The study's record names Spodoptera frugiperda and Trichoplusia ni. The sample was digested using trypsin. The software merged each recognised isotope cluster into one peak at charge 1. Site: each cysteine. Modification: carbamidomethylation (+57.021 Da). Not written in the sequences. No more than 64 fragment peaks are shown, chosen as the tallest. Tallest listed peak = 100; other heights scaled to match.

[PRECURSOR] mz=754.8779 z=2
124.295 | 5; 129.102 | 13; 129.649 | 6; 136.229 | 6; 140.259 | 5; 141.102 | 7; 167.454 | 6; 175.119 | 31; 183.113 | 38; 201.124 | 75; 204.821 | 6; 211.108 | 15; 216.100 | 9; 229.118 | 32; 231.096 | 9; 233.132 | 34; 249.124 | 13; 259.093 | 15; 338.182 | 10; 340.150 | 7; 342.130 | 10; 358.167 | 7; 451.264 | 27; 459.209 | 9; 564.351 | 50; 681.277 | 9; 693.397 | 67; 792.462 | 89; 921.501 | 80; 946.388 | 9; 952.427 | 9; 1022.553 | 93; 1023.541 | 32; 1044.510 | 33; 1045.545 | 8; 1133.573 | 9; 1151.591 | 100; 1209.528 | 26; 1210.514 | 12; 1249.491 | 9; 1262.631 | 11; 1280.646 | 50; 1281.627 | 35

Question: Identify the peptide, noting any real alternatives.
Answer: {"EVEETEVEILYR": "99%"}

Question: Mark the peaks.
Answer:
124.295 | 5 unassigned; 129.102 | 13 unassigned; 129.649 | 6 unassigned; 136.229 | 6 unassigned; 140.259 | 5 unassigned; 141.102 | 7 unassigned; 167.454 | 6 unassigned; 175.119 | 31 y1; 183.113 | 38 unassigned; 201.124 | 75 a2; 204.821 | 6 unassigned; 211.108 | 15 b2-H2O; 216.100 | 9 unassigned; 229.118 | 32 b2; 231.096 | 9 internal ET; 233.132 | 34 unassigned; 249.124 | 13 unassigned; 259.093 | 15 internal EE; 338.182 | 10 y2; 340.150 | 7 b3-H2O; 342.130 | 10 unassigned; 358.167 | 7 b3; 451.264 | 27 y3; 459.209 | 9 internal VEET; 564.351 | 50 y4; 681.277 | 9 unassigned; 693.397 | 67 y5; 792.462 | 89 y6; 921.501 | 80 y7; 946.388 | 9 unassigned; 952.427 | 9 unassigned; 1022.553 | 93 y8; 1023.541 | 32 unassigned; 1044.510 | 33 unassigned; 1045.545 | 8 unassigned; 1133.573 | 9 y9-H2O; 1151.591 | 100 y9; 1209.528 | 26 unassigned; 1210.514 | 12 unassigned; 1249.491 | 9 unassigned; 1262.631 | 11 y10-H2O; 1280.646 | 50 y10; 1281.627 | 35 unassigned